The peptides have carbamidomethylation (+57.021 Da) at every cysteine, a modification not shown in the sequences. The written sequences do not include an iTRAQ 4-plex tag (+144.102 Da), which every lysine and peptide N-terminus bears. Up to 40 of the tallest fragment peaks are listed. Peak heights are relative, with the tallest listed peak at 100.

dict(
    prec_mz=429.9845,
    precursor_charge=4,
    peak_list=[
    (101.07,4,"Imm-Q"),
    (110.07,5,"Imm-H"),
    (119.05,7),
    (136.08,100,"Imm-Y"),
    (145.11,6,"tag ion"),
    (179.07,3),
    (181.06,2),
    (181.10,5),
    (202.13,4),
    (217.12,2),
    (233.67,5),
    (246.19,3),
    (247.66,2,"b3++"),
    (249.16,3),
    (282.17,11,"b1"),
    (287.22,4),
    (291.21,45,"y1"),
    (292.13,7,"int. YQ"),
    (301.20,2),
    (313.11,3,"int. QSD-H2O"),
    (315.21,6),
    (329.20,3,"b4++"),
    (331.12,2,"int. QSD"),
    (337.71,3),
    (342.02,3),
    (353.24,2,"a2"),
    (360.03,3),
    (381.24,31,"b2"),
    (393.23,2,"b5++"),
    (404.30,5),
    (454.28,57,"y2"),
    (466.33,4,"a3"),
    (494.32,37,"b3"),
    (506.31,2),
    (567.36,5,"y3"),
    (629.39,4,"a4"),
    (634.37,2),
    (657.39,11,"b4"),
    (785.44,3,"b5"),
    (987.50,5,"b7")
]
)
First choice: HVIYQSDYLYK
Est. probability: 99%
Modified residues: only the fixed ones; Molecular formula: C76[13C]6H121N17[15N]2O21; Monoisotopic mass: 1715.9126 Da; Precursor error: -2.2 ppm; Bonds covered: 9 of 10; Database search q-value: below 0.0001; Species: Mus musculus

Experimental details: The sample material stems from Mus musculus. Sample details: material: sperm; itraq mix: Cmtm4 knockout and wild type. Digestion: trypsin. Recorded on Q Exactive.